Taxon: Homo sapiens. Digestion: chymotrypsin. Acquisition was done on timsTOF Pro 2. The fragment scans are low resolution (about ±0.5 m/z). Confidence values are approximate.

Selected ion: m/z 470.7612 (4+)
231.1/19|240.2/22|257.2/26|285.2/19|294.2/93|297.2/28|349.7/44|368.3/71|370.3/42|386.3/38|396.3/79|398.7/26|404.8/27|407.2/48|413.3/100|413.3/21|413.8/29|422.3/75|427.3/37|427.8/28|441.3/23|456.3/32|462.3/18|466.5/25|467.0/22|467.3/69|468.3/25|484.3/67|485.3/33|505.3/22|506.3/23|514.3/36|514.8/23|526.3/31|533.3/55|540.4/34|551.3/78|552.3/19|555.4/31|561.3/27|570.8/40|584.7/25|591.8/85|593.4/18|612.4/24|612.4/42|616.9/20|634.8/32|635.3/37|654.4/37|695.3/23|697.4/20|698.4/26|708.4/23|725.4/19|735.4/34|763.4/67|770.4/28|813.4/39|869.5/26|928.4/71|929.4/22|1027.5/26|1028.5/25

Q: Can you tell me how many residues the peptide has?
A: A total of 17 residues.

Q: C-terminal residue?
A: Phenylalanine, i.e. F.

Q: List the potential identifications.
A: KANVAKAGLVDDFEKKF
How sure: 0.99
Not ruled out: n/a

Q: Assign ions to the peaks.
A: [(294.2, "y2"), (422.3, "y3"), (551.3, "y4"), (698.4, "y5"), (349.7, "y5^2+"), (813.4, "y6"), (407.2, "y6^2+"), (928.4, "y7"), (1027.5, "y8"), (514.3, "y8^2+"), (570.8, "y9^2+"), (634.8, "y11^2+"), (561.3, "y15^3+"), (584.7, "y16^3+"), (413.3, "b4"), (484.3, "b5"), (612.4, "b6"), (427.3, "b9^2+"), (591.8, "b12^2+"), (505.3, "y8-H2O^2+"), (725.4, "y13-H2O^2+"), (297.2, "b3-NH3"), (396.3, "b4-NH3"), (552.3, "y4 iso1"), (929.4, "y7 iso1")]

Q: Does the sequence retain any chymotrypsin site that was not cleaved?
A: Yes: after L9 and F13 (2 in all).

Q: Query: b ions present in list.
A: b4, b5, b6, b9 and b12.

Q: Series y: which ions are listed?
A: y2, y3, y4, y5, y6, y7, y8, y9, y11, y15 and y16.